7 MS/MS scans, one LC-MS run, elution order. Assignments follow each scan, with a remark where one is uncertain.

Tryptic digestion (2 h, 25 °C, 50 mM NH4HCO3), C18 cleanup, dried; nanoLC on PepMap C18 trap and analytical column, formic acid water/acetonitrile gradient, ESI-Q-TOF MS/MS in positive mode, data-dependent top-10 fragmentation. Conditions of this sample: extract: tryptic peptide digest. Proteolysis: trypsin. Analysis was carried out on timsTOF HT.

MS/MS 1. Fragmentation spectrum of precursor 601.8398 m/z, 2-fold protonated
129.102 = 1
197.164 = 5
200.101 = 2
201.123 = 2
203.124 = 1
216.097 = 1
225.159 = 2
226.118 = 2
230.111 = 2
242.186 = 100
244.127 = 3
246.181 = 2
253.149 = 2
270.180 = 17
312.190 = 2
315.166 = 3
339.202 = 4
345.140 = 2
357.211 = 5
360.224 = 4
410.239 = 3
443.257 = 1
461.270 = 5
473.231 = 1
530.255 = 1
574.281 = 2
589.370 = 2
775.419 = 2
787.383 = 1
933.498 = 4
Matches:
* [Carbamidomethyl]-VLSAADKTNVK | moderate, 70%
Fragment ions:
246.18,y2
360.22,y3
461.27,y4
589.37,y5
775.42,y7
933.50,y9
270.18,b2
357.21,b3
443.26,y4-18
339.20,b3-18
410.24,b4-18
129.10,a1
242.19,a2
201.12,int(LS)
216.10,int(TN)
230.11,int(SAA)
244.13,int(DK)
315.17,int(ADK)
345.14,int(SAAD)

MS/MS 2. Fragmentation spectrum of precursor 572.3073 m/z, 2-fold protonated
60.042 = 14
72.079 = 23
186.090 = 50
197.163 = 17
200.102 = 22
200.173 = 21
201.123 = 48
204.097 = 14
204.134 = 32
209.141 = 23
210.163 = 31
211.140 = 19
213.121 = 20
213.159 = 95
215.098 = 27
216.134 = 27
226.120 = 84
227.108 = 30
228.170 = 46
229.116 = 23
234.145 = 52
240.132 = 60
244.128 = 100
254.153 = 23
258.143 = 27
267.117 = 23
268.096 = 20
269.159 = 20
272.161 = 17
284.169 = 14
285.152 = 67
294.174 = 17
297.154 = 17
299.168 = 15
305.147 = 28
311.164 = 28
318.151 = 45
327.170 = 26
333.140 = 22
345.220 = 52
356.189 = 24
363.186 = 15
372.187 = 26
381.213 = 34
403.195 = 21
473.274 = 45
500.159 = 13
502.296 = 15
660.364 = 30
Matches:
* GQVAQSVEGLR | weak, 55%
Fragment ions:
345.22,y3
660.36,y6
285.15,b3
356.19,b4
72.08,V immonium

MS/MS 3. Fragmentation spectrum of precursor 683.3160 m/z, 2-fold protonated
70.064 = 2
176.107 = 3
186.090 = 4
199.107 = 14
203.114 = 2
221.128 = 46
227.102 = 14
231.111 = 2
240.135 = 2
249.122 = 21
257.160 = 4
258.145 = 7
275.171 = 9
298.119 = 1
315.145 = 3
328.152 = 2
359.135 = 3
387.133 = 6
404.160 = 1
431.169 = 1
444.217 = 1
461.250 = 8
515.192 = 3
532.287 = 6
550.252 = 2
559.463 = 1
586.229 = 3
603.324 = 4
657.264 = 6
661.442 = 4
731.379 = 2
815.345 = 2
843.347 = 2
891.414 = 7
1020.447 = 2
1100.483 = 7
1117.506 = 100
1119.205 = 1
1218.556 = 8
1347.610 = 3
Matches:
* FTPEC[Carbamidomethyl]QAAWQK | very strong, 99%
PTMs: carbamidomethylation on C5; Bonds covered: 9 of 10; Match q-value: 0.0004
Fragment ions:
275.17,y2
461.25,y3
532.29,y4
603.32,y5
731.38,y6
891.41,y7
1020.45,y8
1117.51,y9
1218.56,y10
249.12,b2
257.16,y2-18
258.15,y2-17
1100.48,y9-17
550.25,y9-18^2+
231.11,b2-18
221.13,a2
199.11,int(TP)
227.10,int(PE)
315.15,int(WQ)
328.15,int(TPE)
387.13,int(PEC[Carbamidomethyl])
431.17,int(C[Carbamidomethyl]QAA)
515.19,int(PEC[Carbamidomethyl]Q)
586.23,int(PEC[Carbamidomethyl]QA)
657.26,int(PEC[Carbamidomethyl]QAA)
70.06,P immonium

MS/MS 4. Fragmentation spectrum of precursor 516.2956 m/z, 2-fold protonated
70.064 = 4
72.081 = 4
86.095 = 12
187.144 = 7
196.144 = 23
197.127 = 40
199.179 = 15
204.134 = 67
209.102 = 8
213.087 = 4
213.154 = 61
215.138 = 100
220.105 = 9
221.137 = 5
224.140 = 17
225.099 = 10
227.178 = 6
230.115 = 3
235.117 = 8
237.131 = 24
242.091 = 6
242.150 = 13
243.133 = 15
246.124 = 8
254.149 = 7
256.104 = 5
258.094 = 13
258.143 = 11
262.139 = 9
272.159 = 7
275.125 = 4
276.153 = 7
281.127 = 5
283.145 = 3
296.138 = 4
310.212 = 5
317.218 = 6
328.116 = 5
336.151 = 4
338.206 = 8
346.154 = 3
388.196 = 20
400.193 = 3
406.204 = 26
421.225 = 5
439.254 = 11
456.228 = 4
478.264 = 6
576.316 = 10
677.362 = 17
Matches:
* QLITGLW[Oxidation]GK | strong, 90%
PTMs: oxidation on W7; Bonds covered: 5 of 8; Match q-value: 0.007
Fragment ions:
204.13,y2
406.20,y3
576.32,y5
677.36,y6
242.15,b2
388.20,y3-18
224.14,b2-18
338.21,b3-17
439.25,b4-17
254.15,int(ITG-18)
272.16,int(ITG)
86.10,L/I immonium

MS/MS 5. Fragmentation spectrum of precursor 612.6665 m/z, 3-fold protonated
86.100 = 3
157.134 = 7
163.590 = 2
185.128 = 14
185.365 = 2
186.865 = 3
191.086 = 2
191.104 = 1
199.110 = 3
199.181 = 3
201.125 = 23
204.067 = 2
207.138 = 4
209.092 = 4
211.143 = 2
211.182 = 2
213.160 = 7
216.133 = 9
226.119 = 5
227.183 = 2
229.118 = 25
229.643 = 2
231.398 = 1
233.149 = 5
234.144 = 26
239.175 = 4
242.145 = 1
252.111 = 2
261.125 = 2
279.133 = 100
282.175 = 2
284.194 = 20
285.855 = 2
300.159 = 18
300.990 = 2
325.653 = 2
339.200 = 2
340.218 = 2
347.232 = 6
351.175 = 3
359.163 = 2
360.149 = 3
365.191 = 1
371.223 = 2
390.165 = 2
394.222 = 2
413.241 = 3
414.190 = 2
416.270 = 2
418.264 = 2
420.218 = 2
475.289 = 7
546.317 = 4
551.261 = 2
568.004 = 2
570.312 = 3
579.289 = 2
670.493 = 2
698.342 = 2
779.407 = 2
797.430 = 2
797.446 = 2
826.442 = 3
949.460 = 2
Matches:
* ALVEAVNHIDDIAGALSK | very strong, 99%
PTMs: none; Bonds covered: 9 of 17; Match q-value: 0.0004
Fragment ions:
234.14,y2
347.23,y3
418.26,y4
475.29,y5
546.32,y6
570.31,y11^2+
826.44,y16^2+
185.13,b2
284.19,b3
413.24,b4
216.13,y2-18
201.13,y4-17^2+
157.13,a2
365.19,int(NHI)

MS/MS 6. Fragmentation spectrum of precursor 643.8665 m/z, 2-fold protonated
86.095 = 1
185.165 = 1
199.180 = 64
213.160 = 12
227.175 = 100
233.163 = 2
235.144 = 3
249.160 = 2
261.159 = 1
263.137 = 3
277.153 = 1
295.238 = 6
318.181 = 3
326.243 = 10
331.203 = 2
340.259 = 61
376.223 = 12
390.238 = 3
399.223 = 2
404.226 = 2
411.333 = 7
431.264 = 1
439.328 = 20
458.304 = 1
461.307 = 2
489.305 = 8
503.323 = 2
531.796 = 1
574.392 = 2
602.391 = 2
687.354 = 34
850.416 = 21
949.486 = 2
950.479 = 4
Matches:
* LLIVC[Carbamidomethyl]PWTQR isolated at M+1 | moderate, 70%
Fragment ions:
404.23,y3
687.35,y5
227.18,b2
340.26,b3
439.33,b4
199.18,a2
411.33,a4
185.17,int(IV-28)
213.16,int(IV)
326.24,int(LIV)
86.10,L/I immonium

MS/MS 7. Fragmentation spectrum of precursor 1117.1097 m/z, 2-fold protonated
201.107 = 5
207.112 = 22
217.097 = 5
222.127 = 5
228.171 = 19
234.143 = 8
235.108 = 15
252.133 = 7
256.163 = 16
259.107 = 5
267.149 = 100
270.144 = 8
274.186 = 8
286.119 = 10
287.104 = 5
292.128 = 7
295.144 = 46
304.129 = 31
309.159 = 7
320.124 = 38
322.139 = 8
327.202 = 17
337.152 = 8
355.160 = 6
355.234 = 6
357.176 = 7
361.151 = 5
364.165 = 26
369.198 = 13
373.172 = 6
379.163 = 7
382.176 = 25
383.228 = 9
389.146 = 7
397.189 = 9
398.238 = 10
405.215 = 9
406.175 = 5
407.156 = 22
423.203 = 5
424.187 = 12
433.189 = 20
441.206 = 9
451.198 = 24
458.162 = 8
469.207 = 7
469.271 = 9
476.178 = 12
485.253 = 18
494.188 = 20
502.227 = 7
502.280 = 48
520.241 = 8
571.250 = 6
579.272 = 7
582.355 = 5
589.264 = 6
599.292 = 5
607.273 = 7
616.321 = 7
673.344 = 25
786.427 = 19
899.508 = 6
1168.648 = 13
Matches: not identified